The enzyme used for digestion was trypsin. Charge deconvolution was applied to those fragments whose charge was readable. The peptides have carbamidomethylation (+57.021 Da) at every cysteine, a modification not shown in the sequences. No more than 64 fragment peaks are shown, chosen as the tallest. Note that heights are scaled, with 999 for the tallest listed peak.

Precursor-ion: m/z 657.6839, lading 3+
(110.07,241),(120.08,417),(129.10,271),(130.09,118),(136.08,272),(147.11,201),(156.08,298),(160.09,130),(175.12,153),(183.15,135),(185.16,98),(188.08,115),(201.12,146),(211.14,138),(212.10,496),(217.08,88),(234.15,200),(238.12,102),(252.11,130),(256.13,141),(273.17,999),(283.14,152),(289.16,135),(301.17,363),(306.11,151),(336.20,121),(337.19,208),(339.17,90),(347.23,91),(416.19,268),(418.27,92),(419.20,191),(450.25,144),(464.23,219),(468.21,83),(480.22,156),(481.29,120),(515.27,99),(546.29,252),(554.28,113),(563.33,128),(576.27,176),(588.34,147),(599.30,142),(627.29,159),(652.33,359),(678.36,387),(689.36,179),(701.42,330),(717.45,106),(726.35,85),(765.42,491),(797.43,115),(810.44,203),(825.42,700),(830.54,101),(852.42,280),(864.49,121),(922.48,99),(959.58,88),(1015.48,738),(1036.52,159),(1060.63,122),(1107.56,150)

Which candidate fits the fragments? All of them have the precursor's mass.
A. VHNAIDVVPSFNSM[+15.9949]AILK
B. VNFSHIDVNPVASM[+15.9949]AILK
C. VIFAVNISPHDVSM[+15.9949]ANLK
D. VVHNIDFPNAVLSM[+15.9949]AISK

VVHNIDFPNAVLSM[+15.9949]AISK, choice D.

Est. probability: 0.99
Ion assignments: {"110.07": "immonium H", "120.08": "immonium F", "129.10": "y1-H2O+", "130.09": "y1-NH3+", "147.11": "y1+", "201.12": "y4-NH3++", "234.15": "y2+", "283.14": "int. PNA", "306.11": "int. SM[+15.9949]A", "336.20": "b3+", "347.23": "y3+", "418.27": "y4+", "419.20": "int. LSM[+15.9949]A", "450.25": "b4+", "480.22": "int. HNID", "554.28": "b10++", "563.33": "b5+", "588.34": "y6-CH4SO+", "652.33": "y6+", "678.36": "b6+", "701.42": "y7-CH4SO+", "765.42": "y7+", "797.43": "a7+", "825.42": "b7+", "864.49": "y8+", "922.48": "b8+", "1036.52": "b9+", "1107.56": "b10+"}